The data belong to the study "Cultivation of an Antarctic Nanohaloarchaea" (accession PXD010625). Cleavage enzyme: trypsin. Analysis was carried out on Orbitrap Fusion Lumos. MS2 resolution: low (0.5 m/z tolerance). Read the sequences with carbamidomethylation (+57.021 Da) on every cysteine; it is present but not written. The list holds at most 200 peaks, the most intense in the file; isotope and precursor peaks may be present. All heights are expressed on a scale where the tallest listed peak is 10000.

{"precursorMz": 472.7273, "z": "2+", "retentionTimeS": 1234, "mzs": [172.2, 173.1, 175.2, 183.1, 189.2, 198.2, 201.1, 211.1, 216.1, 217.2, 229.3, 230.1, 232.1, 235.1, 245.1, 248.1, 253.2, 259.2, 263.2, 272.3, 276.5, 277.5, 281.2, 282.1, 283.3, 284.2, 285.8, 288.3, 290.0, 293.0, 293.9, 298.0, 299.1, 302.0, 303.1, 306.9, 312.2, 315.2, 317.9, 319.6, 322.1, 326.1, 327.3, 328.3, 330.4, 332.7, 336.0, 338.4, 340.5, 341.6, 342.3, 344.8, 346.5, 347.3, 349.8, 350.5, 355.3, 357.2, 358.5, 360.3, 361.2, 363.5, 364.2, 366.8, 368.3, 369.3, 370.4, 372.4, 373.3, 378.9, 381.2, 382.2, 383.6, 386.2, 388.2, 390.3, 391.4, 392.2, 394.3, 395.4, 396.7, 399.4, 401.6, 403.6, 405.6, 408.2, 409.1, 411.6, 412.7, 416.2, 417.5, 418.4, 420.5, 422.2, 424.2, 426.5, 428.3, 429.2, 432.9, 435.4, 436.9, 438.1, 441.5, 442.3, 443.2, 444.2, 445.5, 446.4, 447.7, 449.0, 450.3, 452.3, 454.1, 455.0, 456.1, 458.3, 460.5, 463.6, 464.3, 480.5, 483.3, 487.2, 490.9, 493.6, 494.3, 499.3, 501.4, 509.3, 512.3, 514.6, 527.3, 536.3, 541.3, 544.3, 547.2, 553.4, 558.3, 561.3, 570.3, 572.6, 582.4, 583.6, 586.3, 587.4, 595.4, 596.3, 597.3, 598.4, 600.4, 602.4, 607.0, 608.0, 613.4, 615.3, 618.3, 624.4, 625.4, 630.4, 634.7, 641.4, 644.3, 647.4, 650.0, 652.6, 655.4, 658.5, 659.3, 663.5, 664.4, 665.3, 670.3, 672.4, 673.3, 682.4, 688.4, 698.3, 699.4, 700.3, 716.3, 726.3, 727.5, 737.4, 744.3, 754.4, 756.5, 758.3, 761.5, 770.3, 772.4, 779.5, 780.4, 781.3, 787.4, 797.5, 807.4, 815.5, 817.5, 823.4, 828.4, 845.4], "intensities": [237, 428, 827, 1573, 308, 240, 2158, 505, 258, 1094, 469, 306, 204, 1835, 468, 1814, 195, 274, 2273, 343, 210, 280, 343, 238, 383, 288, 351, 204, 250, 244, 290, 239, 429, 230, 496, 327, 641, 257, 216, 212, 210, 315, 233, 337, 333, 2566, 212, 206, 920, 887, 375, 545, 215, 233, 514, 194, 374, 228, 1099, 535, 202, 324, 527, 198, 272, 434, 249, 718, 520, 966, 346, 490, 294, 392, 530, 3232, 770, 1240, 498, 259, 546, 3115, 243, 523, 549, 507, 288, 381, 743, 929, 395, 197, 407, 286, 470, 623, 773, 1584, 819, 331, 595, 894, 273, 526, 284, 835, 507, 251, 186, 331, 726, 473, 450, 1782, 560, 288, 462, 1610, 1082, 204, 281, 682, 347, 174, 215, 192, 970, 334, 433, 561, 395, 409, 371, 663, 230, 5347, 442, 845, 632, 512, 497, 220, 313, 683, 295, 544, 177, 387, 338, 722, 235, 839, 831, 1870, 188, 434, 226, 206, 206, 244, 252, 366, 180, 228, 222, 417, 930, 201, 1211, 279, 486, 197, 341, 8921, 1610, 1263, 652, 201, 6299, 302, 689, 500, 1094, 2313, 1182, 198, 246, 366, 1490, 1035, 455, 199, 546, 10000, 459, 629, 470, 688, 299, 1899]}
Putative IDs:
1. FDEYSKR [0.99]
Modifications: none; Elemental formula: C42H61N11O14; Theoretical neutral mass: 943.4399 Da; Intensity explained: 27%; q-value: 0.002
Peak identities: 175.2 y1; 390.3 y3; 553.4 y4; 682.4 y5; 797.5 y6; 399.4 y6 2+; 263.2 b2; 392.2 b3; 664.4 y5-H2O; 235.1 a2; 364.2 a3; 391.4 y3 isotope